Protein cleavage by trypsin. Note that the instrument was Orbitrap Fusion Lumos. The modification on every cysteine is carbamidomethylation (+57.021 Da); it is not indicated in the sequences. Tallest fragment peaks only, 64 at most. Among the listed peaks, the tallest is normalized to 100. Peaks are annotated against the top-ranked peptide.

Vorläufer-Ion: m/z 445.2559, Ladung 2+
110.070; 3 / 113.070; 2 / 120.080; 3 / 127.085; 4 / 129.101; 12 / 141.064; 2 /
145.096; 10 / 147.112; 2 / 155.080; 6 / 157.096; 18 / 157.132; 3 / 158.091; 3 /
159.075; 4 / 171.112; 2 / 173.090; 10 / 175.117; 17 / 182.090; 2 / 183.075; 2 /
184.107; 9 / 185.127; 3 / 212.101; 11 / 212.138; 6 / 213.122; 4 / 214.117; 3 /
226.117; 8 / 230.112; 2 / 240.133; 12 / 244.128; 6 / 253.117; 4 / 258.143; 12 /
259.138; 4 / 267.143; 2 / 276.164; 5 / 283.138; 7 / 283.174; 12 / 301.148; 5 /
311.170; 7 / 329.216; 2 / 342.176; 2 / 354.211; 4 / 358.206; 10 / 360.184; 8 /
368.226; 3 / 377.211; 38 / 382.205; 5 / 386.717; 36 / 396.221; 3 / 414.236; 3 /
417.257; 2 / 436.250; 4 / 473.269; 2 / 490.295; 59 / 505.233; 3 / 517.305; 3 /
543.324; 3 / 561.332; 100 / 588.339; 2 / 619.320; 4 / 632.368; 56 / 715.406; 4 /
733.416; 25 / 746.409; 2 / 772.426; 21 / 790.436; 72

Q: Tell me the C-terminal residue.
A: R, arginine.

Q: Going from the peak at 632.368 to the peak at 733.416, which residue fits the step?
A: Gap of 101.048 observed, consistent with residue mass 101.048 for threonine (T).

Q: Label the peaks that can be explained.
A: 129.101: a2; 141.064: int GT-H2O; 145.096: int TA-CO; 155.080: int TA-H2O; 157.096: b2; 157.132: int AI-CO; 158.091: y1-NH3; 159.075: int GT; 173.090: int TA; 175.117: y1; 185.127: int AI; 212.101: int GTA-H2O; 226.117: int TAA-H2O; 230.112: int GTA; 240.133: b3-H2O; 244.128: int TAA; 258.143: b3; 259.138: y2-NH3; 276.164: y2; 301.148: int GTAA; 311.170: b4-H2O; 358.206: y7-H2O 2+; 360.184: y3-NH3; 377.211: y3; 382.205: b5-H2O; 386.717: y8-H2O 2+; 436.250: p-H2O 2+; 473.269: y4-NH3; 490.295: y4; 543.324: y5-H2O; 561.332: y5; 632.368: y6; 733.416: y7; 772.426: y8-H2O; 790.436: y8

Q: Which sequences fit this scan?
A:
1. VGTAAITTR (confidence 99%)